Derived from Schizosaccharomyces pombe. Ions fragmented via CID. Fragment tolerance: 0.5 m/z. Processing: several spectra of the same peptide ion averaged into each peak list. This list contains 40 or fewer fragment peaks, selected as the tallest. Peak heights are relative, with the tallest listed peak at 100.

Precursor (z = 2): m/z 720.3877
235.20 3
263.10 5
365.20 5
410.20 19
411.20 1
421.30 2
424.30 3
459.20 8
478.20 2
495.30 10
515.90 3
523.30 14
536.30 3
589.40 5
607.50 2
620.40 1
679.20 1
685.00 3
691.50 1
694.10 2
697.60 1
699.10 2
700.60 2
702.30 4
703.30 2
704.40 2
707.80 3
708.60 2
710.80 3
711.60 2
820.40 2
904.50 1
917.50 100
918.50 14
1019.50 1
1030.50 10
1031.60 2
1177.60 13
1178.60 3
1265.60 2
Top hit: VYFLPVNADFVR (prob. 99%)
Modified residues: none; Theoretical neutral mass: 1438.7609 Da; Backbone bonds with an ion: 7 of 11; Protein: Multifunctional protein ura1 (ura1, Q09794); Location: 531-542; Protein's organism: Schizosaccharomyces pombe; Residues the ladder does not order: V1-Y2, P5-N7, F10-V11
Ions assigned: a2 235.20, b2 263.10, b3 410.20, b3+i 411.20, y3 421.30, y8²⁺ 459.20, a4 495.30, y9²⁺ 515.90, b4 523.30, y4 536.30, y5 607.50, b8 904.50, y8 917.50, y8+i 918.50, b9 1019.50, y9 1030.50, y9+i 1031.60, y10 1177.60, y10+i 1178.60, b11 1265.60